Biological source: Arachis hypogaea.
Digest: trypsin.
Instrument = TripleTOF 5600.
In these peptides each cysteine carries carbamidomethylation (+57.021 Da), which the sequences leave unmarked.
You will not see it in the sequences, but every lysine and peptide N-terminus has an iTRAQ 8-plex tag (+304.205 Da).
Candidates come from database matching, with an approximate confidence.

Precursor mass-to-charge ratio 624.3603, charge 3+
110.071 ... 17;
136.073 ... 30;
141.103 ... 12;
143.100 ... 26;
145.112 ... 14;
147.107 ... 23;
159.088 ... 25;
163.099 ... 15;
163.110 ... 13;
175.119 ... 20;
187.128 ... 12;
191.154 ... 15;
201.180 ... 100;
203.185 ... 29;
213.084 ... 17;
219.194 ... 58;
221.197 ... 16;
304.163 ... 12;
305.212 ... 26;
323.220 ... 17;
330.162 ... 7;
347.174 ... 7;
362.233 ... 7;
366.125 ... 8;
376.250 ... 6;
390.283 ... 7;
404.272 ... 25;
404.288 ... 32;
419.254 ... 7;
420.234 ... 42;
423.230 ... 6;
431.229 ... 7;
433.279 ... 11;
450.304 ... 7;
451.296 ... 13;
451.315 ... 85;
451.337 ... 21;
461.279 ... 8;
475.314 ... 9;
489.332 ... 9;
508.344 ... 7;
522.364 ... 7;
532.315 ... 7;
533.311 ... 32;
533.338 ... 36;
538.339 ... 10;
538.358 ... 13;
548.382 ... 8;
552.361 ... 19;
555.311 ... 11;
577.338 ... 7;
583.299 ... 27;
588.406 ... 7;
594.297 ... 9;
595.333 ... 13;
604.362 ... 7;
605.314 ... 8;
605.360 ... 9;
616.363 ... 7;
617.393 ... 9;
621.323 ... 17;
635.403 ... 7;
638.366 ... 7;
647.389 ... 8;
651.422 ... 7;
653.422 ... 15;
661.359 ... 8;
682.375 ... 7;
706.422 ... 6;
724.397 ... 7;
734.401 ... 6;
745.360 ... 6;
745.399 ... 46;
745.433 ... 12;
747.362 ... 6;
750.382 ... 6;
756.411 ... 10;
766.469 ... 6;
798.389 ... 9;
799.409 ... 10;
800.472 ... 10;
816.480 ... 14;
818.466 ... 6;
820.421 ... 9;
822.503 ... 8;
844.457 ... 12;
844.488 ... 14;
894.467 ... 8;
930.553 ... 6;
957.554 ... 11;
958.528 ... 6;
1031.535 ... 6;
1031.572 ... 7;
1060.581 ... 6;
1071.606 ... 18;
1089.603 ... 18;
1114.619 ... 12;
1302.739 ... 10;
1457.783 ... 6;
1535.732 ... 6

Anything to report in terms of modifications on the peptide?
No modifications to list.

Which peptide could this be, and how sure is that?
VEPDVLNFTTK (very strong)

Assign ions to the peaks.
y1 451.315
b4 745.399
b2 533.311
b1 404.288
tag ion 305.212
y2 552.361
b7 1071.606
y3 653.422
b5 844.457
b6 957.554
y4 800.472
y9-NH3²⁺ 661.359
y3-H2O 635.403
y10²⁺ 734.401

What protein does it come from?
Subtilisin-like protease SBT1.3 (Ahy_B09g100183, A0A444XX17), residues 730 to 740; it is shared, with other genes numbering 1.

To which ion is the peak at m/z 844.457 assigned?
The peak at m/z 844.457 is the ion b5, which here means the first 5 residues (VEPDV), charge 1+.

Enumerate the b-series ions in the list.
b1, b2, b4, b5, b6 and b7.

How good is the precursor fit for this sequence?
Calculated m/z: 624.3627; error: -3.8 ppm.